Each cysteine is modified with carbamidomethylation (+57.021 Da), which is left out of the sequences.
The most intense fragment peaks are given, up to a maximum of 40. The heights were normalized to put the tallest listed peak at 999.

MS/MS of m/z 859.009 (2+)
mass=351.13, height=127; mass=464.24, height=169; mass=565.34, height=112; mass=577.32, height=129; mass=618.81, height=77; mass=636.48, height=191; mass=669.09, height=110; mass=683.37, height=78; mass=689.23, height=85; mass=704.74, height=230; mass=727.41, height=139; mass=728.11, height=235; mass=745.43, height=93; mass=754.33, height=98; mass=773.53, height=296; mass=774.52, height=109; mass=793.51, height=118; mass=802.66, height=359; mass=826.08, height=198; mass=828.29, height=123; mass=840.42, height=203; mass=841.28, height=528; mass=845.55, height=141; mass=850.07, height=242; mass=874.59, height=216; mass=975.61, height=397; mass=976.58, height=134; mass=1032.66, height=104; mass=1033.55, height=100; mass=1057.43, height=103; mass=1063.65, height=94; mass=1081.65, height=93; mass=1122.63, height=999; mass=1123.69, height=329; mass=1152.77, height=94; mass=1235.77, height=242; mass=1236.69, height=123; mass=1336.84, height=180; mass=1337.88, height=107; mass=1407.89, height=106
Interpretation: LPVATIFTTHATLLGR[+6.0201]
P(correct): 0.99
Alternative assignments: n/a
Modified residues: a heavy SILAC label on R16; Matched intensity: 68%; Bond coverage: 10 of 15; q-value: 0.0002; Source protein: Glycogen [starch] synthase, muscle (GYS1, P13807); Protein positions: 196-211; Taxon: Homo sapiens; Neutral mass: 1716.003 Da
Explained peaks: 464.24 -> b5-H2O or y4; 565.34 -> y5; 577.32 -> b6-H2O; 636.48 -> y6; 669.09 -> y12++; 704.74 -> y13++; 773.53 -> y7; 774.52 -> y7 iso1; 793.51 -> y15-H2O++; 802.66 -> y15++; 850.07 -> parent-H2O++; 874.59 -> y8; 975.61 -> y9; 976.58 -> y9 iso1; 1063.65 -> b10-H2O; 1081.65 -> b10; 1122.63 -> y10; 1123.69 -> y10 iso1; 1152.77 -> b11; 1235.77 -> y11; 1236.69 -> y11 iso1; 1336.84 -> y12; 1337.88 -> y12 iso1; 1407.89 -> y13

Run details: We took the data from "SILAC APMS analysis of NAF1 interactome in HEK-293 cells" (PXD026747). Source organism: Homo sapiens. The peptides result from digestion with trypsin. MS instrument: LTQ Orbitrap Elite. Fragment masses are of low resolution, good to about 0.5 m/z.